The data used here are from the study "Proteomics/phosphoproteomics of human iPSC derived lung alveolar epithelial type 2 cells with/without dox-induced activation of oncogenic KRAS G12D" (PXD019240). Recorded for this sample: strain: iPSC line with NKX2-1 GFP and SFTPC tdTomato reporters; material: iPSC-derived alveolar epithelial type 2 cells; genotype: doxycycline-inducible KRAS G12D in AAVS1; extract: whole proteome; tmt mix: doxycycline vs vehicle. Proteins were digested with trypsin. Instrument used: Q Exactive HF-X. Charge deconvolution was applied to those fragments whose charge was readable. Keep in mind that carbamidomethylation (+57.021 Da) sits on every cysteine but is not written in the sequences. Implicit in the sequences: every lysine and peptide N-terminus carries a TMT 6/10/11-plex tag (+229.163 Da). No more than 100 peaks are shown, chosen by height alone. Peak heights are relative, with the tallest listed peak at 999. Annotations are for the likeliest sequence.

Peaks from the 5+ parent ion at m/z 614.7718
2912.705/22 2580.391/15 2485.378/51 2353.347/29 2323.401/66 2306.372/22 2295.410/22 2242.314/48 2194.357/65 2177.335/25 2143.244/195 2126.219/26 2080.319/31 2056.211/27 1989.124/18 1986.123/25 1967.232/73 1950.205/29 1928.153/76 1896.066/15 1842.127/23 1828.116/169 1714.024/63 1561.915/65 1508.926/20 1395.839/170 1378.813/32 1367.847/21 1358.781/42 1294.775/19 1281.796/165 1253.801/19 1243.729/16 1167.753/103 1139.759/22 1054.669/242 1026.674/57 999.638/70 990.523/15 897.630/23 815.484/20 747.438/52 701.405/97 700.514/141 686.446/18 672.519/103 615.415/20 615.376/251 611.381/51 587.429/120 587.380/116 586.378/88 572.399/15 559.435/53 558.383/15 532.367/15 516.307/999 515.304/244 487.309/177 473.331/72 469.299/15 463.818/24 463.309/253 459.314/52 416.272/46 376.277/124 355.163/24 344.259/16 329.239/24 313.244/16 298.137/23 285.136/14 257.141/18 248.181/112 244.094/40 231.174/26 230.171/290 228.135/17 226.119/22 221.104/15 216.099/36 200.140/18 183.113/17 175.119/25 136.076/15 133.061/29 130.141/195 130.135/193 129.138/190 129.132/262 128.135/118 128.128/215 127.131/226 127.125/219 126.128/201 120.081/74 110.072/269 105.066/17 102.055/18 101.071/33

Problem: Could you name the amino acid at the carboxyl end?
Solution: Lysine, symbol K.

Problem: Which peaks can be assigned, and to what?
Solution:
376.28	y1 +K
463.31	y2 +S
747.44	y4 +HF
990.52	y6 +NE
1561.92	y9 +TKL
587.43	b1 +K
700.51	b2 +I
1054.67	b5 +PQE
1167.75	b6 +L
1281.80	b7 +N
1395.84	b8 +N
1508.93	b9 +I
1967.23	b11 +TK
2080.32	b12 +L
2194.36	b13 +N
2323.40	b14 +E
1378.81	b8-NH3
1950.21	b11-NH3
2177.34	b13-NH3
2306.37	b14-NH3
559.44	a1
672.52	a2
1026.67	a5
1139.76	a6
1253.80	a7
1367.85	a8
2295.41	a14
355.16	internal-PQE
572.40	internal-ITK
686.45	internal-NITK
101.07	Imm-Q
102.06	Imm-E
110.07	Imm-H
120.08	Imm-F
230.17	tag ion
126.13	tag reporter
127.13	tag reporter
127.13	tag reporter
128.13	tag reporter
128.14	tag reporter
129.13	tag reporter
129.14	tag reporter
130.14	tag reporter
130.14	tag reporter
231.17	tag ion 13C

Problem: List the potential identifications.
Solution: KIPQELNNITKLNEHFSK (prob. 0.99)

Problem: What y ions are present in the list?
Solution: y1, y2, y4, y6 and y9.

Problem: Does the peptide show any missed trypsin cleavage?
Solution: 2 in total, after K1 and K11.

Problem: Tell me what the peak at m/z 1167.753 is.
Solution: The signal at m/z 1167.753 corresponds to b6, namely the first 6 residues (KIPQEL), charge 1+.